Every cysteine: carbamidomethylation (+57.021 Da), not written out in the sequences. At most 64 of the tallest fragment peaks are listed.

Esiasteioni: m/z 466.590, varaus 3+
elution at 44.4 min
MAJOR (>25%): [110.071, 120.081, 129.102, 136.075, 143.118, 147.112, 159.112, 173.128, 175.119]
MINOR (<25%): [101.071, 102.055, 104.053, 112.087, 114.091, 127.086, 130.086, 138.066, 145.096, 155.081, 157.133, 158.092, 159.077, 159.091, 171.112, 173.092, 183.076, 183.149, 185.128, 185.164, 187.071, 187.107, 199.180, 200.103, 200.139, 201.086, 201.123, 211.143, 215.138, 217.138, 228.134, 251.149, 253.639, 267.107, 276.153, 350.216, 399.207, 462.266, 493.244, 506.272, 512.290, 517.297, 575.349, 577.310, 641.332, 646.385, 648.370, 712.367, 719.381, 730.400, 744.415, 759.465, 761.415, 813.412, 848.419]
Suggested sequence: SIVIHEAAAPYAR [firm]
Mods: none | Molecular formula: C63H100N18O18 | Matched intensity: 39% | Backbone bonds with an ion: 7 of 12 | Source protein: Superoxide dismutase copper/zinc binding domain-containing protein (PANT1444_LOCUS20194, A0A7S0NFT1) | Protein positions: 36-48 | Precursor neutral mass: 1396.748 Da
Peak labels:
173.13 a2
110.07 immonium H
136.08 immonium Y
175.12 y1
719.38 y7
201.12 b2
102.06 immonium E
493.24 y9(2+)
506.27 y4
848.42 y8
158.09 y1-17
350.22 int(VIH)
112.09 immonium R-17
253.64 y4(2+)
577.31 y5

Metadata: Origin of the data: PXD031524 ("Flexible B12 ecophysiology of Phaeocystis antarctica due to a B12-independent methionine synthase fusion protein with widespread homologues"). Sampled organism(s): Phaeocystis antarctica. Digestion of the proteins employed trypsin. Spectra from Q Exactive.